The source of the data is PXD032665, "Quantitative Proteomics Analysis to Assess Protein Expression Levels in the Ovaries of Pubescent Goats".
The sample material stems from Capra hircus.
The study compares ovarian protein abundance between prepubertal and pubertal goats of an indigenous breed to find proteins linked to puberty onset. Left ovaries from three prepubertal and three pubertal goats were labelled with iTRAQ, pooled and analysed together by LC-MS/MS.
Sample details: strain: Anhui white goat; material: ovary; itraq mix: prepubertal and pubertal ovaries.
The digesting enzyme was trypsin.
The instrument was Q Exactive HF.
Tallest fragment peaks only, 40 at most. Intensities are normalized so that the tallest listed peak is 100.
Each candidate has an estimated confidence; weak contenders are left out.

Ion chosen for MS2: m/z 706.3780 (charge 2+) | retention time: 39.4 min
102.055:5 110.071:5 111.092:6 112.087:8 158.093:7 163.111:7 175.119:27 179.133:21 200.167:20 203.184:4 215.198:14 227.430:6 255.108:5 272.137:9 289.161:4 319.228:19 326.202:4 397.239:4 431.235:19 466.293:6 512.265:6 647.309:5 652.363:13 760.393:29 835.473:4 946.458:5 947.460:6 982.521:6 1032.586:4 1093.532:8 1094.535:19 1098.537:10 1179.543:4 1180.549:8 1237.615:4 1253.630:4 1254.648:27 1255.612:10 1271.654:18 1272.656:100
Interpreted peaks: none
Peptide: unknown